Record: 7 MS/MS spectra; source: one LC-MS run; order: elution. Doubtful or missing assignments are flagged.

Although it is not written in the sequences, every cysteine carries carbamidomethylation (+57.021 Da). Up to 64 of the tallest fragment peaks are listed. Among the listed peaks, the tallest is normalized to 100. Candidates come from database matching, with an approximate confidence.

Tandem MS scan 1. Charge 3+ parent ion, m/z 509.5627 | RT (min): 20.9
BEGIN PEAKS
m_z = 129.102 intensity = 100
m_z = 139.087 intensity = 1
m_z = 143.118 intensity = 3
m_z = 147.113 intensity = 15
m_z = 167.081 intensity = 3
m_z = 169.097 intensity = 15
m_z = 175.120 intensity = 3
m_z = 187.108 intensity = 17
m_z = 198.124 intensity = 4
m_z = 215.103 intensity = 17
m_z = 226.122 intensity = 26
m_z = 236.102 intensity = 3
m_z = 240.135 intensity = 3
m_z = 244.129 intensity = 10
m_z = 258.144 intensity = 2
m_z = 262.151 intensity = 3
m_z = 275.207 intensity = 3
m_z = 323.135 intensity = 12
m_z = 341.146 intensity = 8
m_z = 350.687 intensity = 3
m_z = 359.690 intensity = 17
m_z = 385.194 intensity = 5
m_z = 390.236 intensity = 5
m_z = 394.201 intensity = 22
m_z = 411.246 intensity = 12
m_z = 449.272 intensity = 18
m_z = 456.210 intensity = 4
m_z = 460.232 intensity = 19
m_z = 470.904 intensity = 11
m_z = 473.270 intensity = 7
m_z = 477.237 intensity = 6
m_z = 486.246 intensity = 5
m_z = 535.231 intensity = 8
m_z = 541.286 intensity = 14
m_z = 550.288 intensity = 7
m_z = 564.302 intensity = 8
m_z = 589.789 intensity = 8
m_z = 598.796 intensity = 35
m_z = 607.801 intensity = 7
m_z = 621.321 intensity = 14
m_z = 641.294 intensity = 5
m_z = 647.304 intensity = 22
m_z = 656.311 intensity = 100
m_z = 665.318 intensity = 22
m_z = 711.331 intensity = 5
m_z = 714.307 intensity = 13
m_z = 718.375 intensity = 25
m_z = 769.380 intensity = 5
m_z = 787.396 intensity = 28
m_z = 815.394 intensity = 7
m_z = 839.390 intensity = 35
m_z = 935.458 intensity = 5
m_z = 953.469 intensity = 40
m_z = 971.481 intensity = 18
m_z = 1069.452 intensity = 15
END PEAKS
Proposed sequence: VDDKPSS(+79.97)PGDSSKK
Confidence: almost certain, 98%
Formula: C59H100N17O28P; Error: +0.1 ppm; Bond coverage: 9 of 13; Measured neutral mass: 1525.666 Da; Order taken from the database: D3-K4, P5-S7
Fragment ions:
y1 +K 147.113
y2 +K 275.207
y4 +SS 449.272
y5 +D 564.302
y6 +G 621.321
y7 +P 718.375
y7^2 359.690
y10 +PSS(+79.97) 1069.452
y10^2 535.231
y13^2 +DDK 714.307
b2 +VD 215.103
y1-18 129.102
y7-18^2 350.687
y8-98 787.396
y8-98^2 394.201
y10-98 971.481
y10-98^2 486.246
y11-98^2 550.288
y12-98^2 607.801
y13-98^2 665.318
b7-98 711.331
a2 187.108
DDKP internal 456.210

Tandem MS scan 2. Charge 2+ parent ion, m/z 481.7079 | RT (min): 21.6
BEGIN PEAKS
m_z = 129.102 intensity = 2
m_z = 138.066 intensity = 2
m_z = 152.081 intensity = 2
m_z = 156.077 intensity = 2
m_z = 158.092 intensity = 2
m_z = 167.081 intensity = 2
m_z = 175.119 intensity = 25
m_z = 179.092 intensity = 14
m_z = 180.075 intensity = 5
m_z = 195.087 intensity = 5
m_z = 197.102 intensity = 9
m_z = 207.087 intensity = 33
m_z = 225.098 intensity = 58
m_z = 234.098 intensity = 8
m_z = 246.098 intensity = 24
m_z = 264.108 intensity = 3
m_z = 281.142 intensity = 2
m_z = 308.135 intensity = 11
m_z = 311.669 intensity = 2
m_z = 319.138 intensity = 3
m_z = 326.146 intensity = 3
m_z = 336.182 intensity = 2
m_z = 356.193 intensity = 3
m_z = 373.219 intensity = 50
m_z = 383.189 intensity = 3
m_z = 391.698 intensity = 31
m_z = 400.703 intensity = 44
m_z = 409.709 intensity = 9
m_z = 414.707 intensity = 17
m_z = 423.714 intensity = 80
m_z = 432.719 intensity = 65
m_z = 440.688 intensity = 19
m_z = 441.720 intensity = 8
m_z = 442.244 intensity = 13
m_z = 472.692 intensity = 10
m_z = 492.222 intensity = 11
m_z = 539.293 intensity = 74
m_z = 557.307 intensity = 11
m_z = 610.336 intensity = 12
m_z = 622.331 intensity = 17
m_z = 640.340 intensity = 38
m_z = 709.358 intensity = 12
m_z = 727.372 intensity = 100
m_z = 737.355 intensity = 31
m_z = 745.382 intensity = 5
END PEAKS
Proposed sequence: HSTPS(+79.97)PTR
Confidence: almost certain, 99%
Formula: C36H60N13O16P; Error: -0.6 ppm; Bond coverage: 4 of 7; Measured neutral mass: 961.401 Da; Order taken from the database: H1-S2, P4-S5, P6-T7
Fragment ions:
y1 +R 175.119
y3 +PT 373.219
y5^2 +PS(+79.97) 319.138
b2 +HS 225.098
b3 +T 326.146
y1-17 158.092
y3-17 356.193
y4-98 442.244
y5-98 539.293
y6-98 640.340
y7-98 727.372
b2-18 207.087
b3-18 308.135
b5-98 492.222
a2 197.102
precursor-98^2 432.719

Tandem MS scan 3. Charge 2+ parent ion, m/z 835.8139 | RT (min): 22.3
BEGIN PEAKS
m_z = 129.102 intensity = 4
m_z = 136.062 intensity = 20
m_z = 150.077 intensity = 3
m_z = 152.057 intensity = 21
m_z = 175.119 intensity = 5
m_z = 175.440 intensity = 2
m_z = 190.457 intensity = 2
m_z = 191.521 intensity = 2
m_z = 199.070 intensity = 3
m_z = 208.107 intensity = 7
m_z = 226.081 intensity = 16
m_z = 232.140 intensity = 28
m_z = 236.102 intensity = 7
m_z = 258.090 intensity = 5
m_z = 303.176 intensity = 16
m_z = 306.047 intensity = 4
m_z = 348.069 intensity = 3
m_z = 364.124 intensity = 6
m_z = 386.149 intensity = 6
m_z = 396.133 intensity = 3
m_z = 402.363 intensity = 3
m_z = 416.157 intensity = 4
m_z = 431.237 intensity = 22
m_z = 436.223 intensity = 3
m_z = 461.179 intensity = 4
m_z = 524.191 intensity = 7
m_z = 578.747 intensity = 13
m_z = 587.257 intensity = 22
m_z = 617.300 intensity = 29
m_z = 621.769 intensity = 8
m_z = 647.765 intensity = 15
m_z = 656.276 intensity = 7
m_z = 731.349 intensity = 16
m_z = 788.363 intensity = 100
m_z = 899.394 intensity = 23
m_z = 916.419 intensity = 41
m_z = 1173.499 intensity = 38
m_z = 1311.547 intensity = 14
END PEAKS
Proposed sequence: ENSS(+79.97)PCQGNGEQAGR
Confidence: almost certain, 98%
Formula: C59H96N23O30PS; Error: -1.2 ppm; Bond coverage: 9 of 14; Measured neutral mass: 1669.613 Da; Order taken from the database: E1-S4, P5-C6, G10-E11
Fragment ions:
y1 +R 175.119
y2 +G 232.140
y3 +A 303.176
y4 +Q 431.237
y6 +GE 617.300
y7 +N 731.349
y8 +G 788.363
y9 +Q 916.419
y11 +PC 1173.499
y11^2 587.257
y9-17 899.394
y11-17^2 578.747
y12-98^2 621.769
b2-18 226.081
PC internal 258.090
PCQ internal 386.149

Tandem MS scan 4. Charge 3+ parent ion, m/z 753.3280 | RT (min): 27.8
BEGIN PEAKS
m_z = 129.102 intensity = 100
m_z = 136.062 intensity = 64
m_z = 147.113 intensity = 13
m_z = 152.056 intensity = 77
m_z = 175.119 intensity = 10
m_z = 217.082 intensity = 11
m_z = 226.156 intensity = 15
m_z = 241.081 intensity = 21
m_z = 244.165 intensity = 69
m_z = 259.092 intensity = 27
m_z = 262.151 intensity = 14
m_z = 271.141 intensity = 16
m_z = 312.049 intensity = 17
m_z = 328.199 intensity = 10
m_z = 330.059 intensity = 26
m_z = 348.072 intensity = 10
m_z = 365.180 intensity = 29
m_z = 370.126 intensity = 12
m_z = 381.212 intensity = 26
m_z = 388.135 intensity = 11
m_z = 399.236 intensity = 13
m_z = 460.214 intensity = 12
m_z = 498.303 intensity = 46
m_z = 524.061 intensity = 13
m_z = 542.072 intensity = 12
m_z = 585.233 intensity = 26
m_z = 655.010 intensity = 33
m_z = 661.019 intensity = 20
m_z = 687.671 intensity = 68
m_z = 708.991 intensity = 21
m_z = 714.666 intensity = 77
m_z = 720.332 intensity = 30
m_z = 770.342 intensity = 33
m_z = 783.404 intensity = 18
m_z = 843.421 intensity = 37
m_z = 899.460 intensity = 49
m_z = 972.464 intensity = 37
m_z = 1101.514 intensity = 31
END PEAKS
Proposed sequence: KAQAVSEEEEEEEGKSSS(+79.97)PK
Confidence: more likely than not, 75%
Alternatives: KAQAVSEEEEEEEGKS(+79.97)SSPK (less likely, 15%); KAQAVSEEEEEEEGKSS(+79.97)SPK (less likely, 10%)
Measured neutral mass: 2256.962 Da
Fragment ions (best match):
y1 +K 147.113
y2 +P 244.165
y5 +SSS(+79.97) 585.233
y7 +GK 770.342
b3 +KAQ 328.199
b4 +A 399.236
b5 +V 498.303
b8 +SEE 843.421
b9 +E 972.464
b10 +E 1101.514
y1-18 129.102
y2-18 226.156
AQA internal 271.141
EEE-18 internal 370.126
EEE internal 388.135

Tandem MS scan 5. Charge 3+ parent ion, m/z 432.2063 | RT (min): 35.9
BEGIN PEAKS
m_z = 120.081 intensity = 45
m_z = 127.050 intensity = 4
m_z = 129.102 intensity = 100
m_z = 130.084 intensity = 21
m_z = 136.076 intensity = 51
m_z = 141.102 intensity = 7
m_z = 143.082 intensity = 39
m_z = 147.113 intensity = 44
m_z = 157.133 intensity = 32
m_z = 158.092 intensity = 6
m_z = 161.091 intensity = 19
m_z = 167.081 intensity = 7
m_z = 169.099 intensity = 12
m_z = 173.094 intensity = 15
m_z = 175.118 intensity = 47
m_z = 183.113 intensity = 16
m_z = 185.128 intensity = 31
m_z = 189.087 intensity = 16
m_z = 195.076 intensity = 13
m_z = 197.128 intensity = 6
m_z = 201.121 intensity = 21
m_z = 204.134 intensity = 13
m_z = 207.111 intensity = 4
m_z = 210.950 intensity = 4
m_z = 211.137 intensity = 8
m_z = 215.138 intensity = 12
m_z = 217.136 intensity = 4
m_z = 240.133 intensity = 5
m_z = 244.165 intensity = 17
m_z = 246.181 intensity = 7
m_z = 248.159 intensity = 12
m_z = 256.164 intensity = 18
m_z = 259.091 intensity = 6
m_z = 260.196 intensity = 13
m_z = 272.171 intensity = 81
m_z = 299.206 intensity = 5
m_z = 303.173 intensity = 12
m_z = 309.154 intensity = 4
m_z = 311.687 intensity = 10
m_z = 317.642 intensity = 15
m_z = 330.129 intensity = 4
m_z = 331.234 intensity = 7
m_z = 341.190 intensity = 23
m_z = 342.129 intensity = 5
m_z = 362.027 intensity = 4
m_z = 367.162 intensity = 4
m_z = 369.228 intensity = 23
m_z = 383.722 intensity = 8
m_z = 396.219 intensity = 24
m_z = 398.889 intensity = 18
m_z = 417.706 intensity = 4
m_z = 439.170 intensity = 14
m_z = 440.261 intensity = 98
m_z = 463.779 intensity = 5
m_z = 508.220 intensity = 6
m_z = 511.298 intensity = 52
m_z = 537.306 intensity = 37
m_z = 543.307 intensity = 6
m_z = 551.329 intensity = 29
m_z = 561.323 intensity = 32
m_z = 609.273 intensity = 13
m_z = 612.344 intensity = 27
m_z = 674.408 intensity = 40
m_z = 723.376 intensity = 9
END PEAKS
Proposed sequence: LAAAEETAVS(+79.97)PR
Confidence: almost certain, 99%
Formula: C51H88N15O22P; Error: +0.4 ppm; Bond coverage: 6 of 11; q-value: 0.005; Measured neutral mass: 1293.597 Da; Order taken from the database: L1-A2, A4-T7, A8-V9
Fragment ions:
y1 +R 175.118
y2 +P 272.171
y3 +S(+79.97) 439.170
y5 +AV 609.273
b2 +LA 185.128
b3 +A 256.164
y1-17 158.092
y3-98 341.190
y4-98 440.261
y5-98 511.298
y6-98 612.344
a2 157.133
AEE internal 330.129

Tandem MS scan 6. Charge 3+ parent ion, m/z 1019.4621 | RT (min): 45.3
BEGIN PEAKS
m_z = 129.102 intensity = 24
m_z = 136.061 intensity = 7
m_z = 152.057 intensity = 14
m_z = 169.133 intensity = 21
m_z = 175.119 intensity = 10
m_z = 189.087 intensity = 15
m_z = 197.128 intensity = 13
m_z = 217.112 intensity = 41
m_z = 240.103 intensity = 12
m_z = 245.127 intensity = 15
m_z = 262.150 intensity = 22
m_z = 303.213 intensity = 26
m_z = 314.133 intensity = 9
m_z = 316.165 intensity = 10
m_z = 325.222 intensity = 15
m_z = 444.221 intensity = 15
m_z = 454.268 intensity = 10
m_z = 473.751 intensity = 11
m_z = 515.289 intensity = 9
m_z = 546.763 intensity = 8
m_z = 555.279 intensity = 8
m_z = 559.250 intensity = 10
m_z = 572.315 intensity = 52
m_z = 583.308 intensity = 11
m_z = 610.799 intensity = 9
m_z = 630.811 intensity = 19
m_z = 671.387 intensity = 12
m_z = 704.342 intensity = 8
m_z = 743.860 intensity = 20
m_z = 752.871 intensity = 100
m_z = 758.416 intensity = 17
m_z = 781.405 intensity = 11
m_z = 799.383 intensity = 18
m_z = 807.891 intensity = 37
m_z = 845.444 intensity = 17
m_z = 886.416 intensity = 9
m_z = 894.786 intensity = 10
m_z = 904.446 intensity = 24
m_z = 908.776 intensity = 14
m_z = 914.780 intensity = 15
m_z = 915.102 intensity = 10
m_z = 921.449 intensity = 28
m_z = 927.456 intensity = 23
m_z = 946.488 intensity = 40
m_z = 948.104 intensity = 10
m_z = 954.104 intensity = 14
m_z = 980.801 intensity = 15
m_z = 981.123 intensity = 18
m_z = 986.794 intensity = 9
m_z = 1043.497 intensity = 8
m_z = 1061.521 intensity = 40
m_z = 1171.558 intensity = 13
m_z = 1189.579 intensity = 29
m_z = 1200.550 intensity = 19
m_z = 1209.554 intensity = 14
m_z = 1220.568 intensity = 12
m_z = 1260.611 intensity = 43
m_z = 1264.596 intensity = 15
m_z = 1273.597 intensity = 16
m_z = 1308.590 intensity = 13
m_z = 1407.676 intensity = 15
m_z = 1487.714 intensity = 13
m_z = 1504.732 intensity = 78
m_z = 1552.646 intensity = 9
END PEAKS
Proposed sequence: SEPVKEESS(+79.97)ELEQPFAQDTSSVGPDRK
Confidence: highly likely, 90%
Alternatives: SEPVKEES(+79.97)SELEQPFAQDTSSVGPDRK (less likely, 5%)
Formula: C125H199N34O53P; Error: -0.5 ppm; Bond coverage: 15 of 26; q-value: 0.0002; Measured neutral mass: 3055.364 Da; Order taken from the database: S1-P3, V4-E7, S9-Q13, P24-D25, R26-K27
Fragment ions (best match):
y2 +RK 303.213
y4 +PD 515.289
y5 +G 572.315
y6 +V 671.387
y7 +S 758.416
y8 +S 845.444
y9 +T 946.488
y9^2 473.751
y10 +D 1061.521
y11 +Q 1189.579
y12 +A 1260.611
y12^2 630.811
y13 +F 1407.676
y13^2 704.342
y14 +P 1504.732
y14^2 752.871
b3 +SEP 314.133
b7 799.383
b8 +S 886.416
b13 1552.646
y1-18 129.102
y5-17 555.279
y10-18 1043.497
y11-18 1171.558
y14-17 1487.714
y14-18^2 743.860
y15-18^2 807.891
y22-98^2 1209.554
y23-98^2 1273.597
b5-18^2 262.150
a2 189.087
precursor-98^3 986.794
PV-28 internal 169.133
PV internal 197.128
PF internal 245.127
PFA internal 316.165
PVK internal 325.222
QPFA internal 444.221
EPVK internal 454.268
PFAQD internal 559.250
PVKEE internal 583.308

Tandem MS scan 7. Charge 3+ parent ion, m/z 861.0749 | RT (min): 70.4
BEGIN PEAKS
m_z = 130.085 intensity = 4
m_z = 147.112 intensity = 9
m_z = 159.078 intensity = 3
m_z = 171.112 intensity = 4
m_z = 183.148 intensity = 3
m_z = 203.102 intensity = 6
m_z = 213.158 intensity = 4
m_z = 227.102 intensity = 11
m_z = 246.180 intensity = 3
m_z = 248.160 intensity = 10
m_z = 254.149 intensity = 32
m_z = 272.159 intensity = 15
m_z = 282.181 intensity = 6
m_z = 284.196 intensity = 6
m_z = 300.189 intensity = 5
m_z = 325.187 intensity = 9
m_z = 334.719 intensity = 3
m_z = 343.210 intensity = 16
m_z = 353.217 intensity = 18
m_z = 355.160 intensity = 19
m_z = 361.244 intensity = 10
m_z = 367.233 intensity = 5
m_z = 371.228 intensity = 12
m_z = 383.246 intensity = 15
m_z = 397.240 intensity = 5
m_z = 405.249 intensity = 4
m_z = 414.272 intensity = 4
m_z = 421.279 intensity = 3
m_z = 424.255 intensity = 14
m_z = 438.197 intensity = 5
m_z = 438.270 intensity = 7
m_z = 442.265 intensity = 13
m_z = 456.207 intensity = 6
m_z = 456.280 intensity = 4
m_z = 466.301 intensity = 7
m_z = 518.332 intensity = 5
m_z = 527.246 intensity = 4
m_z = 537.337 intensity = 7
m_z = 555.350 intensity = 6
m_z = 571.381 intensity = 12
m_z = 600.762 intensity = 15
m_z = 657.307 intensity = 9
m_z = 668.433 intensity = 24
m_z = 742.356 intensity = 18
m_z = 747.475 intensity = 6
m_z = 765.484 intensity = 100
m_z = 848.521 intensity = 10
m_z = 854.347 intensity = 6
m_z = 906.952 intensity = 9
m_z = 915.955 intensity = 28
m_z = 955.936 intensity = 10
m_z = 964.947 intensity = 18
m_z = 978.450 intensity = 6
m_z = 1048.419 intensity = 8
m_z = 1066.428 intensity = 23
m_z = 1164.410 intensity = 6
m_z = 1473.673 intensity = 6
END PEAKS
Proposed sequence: ASLVALPEQTAS(+79.97)EEET(+79.97)PPPLLTK
Confidence: more likely than not, 80%
Alternatives: ASLVALPEQT(+79.97)ASEEET(+79.97)PPPLLTK (less likely, 15%)
Measured neutral mass: 2580.203 Da
Fragment ions (best match):
y1 +K 147.112
y2 +T 248.160
y3 +L 361.244
y5 +PL 571.381
y6 +P 668.433
y6^2 334.719
y7 +P 765.484
y7^2 383.246
b2 +AS 159.078
b3 +L 272.159
b4 +V 371.228
b5 +A 442.265
b6 +L 555.350
y1-17 130.085
y7-18 747.475
y8-98 848.521
y13-98 1473.673
y17-98^2 964.947
b3-18 254.149
b4-18 353.217
b5-18 424.255
b6-18 537.337
a5 414.272
VA internal 171.112
LV internal 213.158
PE internal 227.102
ALP internal 282.181
LVA internal 284.196
SLV internal 300.189
PEQ internal 355.160
PPPL internal 405.249
PPLL internal 421.279
PEQT internal 456.207
PPPLL internal 518.332
PEQTA internal 527.246

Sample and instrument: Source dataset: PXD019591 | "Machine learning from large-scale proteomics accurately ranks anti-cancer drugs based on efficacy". organism=Homo sapiens. Conditions of this sample: material: cancer cell line. The digesting enzyme was trypsin. Source instrument: Q Exactive Plus.